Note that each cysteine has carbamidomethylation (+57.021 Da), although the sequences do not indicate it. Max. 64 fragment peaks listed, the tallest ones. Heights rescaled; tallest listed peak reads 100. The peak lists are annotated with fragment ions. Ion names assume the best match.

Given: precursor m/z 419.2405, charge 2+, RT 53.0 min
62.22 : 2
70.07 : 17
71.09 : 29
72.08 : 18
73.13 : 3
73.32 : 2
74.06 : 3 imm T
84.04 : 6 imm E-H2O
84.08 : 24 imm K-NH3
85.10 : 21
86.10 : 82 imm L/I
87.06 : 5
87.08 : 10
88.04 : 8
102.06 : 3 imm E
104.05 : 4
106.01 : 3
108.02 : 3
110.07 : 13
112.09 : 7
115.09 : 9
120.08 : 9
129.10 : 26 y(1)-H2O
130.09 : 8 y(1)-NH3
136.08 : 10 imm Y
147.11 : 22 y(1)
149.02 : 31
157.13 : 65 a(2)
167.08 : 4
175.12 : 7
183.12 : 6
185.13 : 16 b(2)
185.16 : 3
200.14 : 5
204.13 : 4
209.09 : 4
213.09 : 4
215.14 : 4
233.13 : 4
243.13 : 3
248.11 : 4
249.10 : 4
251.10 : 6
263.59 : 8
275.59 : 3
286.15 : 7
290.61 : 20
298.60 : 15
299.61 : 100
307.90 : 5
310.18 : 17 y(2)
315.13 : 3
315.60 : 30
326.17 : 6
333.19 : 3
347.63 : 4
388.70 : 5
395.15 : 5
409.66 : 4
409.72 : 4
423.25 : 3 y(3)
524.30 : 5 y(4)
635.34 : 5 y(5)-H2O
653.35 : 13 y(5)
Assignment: ALETLYK
ID confidence: very strong
Mods: none | Precursor error: +2.5 ppm | Matched intensity: 39% | Protein's organism: Bacillus atrophaeus | Stretches of unproven order: A1-L2

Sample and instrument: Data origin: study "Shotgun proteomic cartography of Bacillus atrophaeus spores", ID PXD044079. Taxon: Bacillus atrophaeus ATCC 9372. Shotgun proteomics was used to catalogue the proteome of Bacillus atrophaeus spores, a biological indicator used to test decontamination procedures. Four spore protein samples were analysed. Recorded for this sample: strain: ATCC 9372; material: spores; extract: SDS-PAGE single band, trypsin digest. Proteolysis was carried out with trypsin. The spectra were recorded on Q Exactive HF.